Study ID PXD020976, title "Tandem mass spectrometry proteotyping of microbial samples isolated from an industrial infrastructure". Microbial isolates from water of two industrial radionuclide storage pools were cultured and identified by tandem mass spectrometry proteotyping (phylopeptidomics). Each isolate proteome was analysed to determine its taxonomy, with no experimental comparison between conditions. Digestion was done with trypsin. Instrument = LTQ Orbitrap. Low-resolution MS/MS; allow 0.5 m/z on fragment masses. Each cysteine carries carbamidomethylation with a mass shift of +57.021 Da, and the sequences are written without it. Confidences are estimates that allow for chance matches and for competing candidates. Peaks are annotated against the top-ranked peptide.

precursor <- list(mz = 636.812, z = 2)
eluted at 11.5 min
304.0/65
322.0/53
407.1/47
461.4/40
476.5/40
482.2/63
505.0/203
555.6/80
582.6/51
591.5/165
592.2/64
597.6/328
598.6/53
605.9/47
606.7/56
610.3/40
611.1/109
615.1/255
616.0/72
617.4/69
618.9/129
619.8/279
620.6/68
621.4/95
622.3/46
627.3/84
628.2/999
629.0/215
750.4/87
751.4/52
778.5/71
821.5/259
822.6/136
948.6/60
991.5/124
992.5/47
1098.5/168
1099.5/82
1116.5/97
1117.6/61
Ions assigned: y2 322.0, y3 482.2, y4 611.1, y9 1116.5, b5 591.5, b9 1098.5, y2-18 304.0, y6-17 778.5, precursor-18^2 628.2, b9 M+1 1099.5, y9 M+1 1117.6
Likeliest peptide: RYTGIAECFR [99%]
Calculated mass: 1271.6081 Da
Matched intensity: 38%
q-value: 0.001
Protein: ADP/ATP translocase (LEL_09611, A0A168C705)